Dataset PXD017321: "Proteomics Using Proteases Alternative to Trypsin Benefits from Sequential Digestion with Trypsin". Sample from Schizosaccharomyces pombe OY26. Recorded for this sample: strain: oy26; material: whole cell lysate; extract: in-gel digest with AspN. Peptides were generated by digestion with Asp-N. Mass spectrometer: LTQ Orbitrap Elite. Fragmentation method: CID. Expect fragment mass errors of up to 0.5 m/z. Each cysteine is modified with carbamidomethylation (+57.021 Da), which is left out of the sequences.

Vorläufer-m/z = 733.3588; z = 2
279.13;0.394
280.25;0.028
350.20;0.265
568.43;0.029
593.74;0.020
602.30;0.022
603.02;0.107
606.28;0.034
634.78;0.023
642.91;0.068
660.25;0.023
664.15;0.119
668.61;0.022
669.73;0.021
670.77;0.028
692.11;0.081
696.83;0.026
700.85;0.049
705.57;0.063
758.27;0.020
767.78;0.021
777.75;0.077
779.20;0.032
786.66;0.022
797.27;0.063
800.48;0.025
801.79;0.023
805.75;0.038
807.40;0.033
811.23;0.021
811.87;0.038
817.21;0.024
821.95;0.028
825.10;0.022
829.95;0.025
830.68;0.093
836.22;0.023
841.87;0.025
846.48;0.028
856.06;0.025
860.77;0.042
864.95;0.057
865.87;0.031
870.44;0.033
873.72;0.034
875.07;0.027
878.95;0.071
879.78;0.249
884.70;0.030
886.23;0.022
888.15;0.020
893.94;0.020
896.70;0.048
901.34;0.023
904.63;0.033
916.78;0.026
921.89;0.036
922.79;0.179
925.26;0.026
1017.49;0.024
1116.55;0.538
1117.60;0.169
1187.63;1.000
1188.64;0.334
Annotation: 279.13 y(2)+ +PY | 350.20 y(3)+ +A | 800.48 y(7)+ | 1017.49 b(9)+ | 1116.55 b(10)+ +V | 1187.63 b(11)+ +A | 1117.60 b(10)+ M+1 | 1188.64 b(11)+ M+1
ID: DFFGAQTHLVAPY
Conf.: 99%
Elemental formula: C70H96N16O19; Theoretical neutral mass: 1464.7038 Da; Precursor error: -0.5 ppm; Intensity explained: 53%; Cleavages seen: 4 of 12; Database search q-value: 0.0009; Protein match: Glucose-6-phosphate isomerase (pgi1, P78917); Residues: 334-346; Protein's organism: Schizosaccharomyces pombe; Neutral mass: 1464.703 Da; Order not fixed by the main ion series: D1-Q6, T7-L9, P12-Y13